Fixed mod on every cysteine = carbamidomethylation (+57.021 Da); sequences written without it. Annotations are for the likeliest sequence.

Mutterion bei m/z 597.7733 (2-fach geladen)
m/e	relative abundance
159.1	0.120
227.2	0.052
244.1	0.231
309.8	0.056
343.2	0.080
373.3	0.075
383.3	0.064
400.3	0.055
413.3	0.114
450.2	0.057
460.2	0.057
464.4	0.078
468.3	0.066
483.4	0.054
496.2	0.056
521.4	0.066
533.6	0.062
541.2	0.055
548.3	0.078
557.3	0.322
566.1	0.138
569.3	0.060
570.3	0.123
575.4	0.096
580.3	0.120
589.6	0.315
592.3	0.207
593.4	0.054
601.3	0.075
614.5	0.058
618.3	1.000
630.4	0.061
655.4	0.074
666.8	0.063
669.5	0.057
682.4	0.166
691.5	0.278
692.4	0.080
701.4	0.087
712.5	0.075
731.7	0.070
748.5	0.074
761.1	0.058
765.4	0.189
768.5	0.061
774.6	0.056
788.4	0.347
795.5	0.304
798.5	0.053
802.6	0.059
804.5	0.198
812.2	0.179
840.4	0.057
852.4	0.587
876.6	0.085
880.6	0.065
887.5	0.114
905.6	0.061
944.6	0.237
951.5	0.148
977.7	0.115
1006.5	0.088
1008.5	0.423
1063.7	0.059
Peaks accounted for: b2-NH3 227.2 | b2 244.1 | y5 2+ 309.8 | b3 343.2 | y6 2+ 383.3 | b4-NH3 413.3 | y4 521.4 | y5-NH3 601.3 | y5 618.3 | y6 765.4 | y7 852.4 | y8 951.5 | y9 1008.5
Top candidate: WGVSM[Oxidation]PSMQR
Certainty: 0.99
Modified residues: oxidation on M5
Theoretical neutral mass: 1193.5321 Da
Error: -0.1 ppm
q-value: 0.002
Neutral mass: 1193.532 Da

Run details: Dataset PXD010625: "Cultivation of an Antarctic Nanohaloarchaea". Sample details: run type: fraction series; organism: Candidatus Nanohaloarchaeum antarcticus with Halorubrum lacusprofundi (enrichment co-culture); material: cells (whole cell protein extract); extract: SDS-PAGE gel slice, in-gel trypsin digest; fraction: gel slice 95-175 kDa. Peptides were produced with trypsin as the protease. Mass spectrometer used: Orbitrap Fusion Lumos. Fragments were measured at unit resolution, so match them within 0.5 m/z.